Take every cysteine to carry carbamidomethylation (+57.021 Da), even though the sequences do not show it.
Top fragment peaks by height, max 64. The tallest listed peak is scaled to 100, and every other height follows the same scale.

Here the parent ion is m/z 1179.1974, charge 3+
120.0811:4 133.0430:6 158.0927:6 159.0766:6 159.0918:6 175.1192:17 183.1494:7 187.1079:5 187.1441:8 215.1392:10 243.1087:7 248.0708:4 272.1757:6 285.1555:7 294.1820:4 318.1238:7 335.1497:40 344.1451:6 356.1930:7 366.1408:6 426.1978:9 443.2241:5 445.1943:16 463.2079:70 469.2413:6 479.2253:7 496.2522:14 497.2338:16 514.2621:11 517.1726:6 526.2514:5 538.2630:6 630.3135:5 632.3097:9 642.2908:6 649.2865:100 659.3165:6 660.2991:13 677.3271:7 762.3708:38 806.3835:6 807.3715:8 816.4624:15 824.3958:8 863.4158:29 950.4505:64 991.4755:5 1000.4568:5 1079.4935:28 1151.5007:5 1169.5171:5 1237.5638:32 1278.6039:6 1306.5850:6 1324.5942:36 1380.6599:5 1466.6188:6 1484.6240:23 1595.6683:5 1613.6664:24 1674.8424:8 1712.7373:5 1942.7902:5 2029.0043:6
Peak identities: 175.1192 (y_1); 335.1497 (y_2); 463.2079 (y_3); 649.2865 (y_4); 762.3708 (y_5); 863.4158 (y_6); 950.4505 (y_7); 1079.4935 (y_8); 1237.5638 (y_10); 1324.5942 (y_11); 1484.6240 (y_12); 1613.6664 (y_13); 1712.7373 (y_14); 1942.7902 (y_16); 159.0766 (b_2); 443.2241 (b_5); 514.2621 (b_6); 677.3271 (b_7); 824.3958 (b_8); 1169.5171 (b_13); 158.0927 (y_1-NH3); 318.1238 (y_2-NH3); 445.1943 (y_3-H2O); 1306.5850 (y_11-H2O); 1466.6188 (y_12-H2O); 1595.6683 (y_13-H2O); 426.1978 (b_5-NH3); 496.2522 (b_6-H2O); 497.2338 (b_6-NH3); 659.3165 (b_7-H2O); 660.2991 (b_7-NH3); 806.3835 (b_8-H2O); 807.3715 (b_8-NH3); 1151.5007 (b_13-H2O); 187.1441 (internal-IT-CO); 215.1392 (internal-IT); 243.1087 (internal-GNA); 248.0708 (internal-CS); 285.1555 (internal-LGN); 344.1451 (internal-LDD); 356.1930 (internal-ALGN); 120.0811 (Imm-F); 133.0430 (Imm-C(cam)); 159.0918 (Imm-W)
Peptide call: SALGNAYFGSGSGPITLDDVECSGTESTLWQCR
Match confidence: 0.99
Modified residues: only the fixed ones | Calculated mass: 3534.5668 Da | Matched intensity: 85% | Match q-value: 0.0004 | Taxon: Homo sapiens | Precursor neutral mass: 3534.570 Da | Order not fixed by the main ion series: S1-A2, L3-N5, G9-G13, P14-L17, G24-T25

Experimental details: The sample derives from Homo sapiens. Recorded for this sample: material: sputum. Proteins were digested with trypsin. The measurements were made on Q Exactive HF.